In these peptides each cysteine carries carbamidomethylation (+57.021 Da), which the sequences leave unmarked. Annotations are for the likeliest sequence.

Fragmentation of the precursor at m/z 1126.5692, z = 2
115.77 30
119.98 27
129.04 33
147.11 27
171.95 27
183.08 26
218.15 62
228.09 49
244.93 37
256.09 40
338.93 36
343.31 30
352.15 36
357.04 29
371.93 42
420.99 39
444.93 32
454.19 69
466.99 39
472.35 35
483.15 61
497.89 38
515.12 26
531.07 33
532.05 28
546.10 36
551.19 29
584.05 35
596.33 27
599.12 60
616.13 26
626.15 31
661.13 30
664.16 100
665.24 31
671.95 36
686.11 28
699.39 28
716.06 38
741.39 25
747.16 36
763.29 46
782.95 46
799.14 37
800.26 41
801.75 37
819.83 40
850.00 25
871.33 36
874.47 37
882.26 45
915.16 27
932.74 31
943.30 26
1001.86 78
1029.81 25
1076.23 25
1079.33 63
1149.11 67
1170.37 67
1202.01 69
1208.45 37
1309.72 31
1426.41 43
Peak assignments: y6 at 664.16 | y2 at 218.15 | y7 at 763.29 | b9-17 at 882.26 | b5 at 531.07 | y1-18 at 129.04 | y6 isotope at 665.24 | b6-18 at 626.15 | y5 at 551.19 | y1 at 147.11 | imm(F) at 119.98 | a6 at 616.13
Candidate sequences: {"ATDENIALAFQDLSVLMAMAK": "fairly confident, 90%"}
Mods: none
Chemical formula: C98H162N24O32S2
Theoretical neutral mass: 2251.1228 Da
Precursor mass error: +0.4 ppm
Intensity explained: 19%
Bond coverage: 6 of 20
Source protein: Vacuolar protein-sorting-associated protein 36 (Vps36, Q9VU87)
Location: 185-205
Taxon: Drosophila melanogaster
Precursor neutral mass: 2251.124 Da

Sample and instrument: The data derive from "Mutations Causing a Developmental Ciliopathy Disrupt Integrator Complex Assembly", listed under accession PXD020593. The study covers Drosophila melanogaster and Homo sapiens. Conditions of this sample: strain: S2. Enzyme: trypsin. Recorded on Orbitrap Fusion. MS2 resolution: low (0.5 m/z tolerance).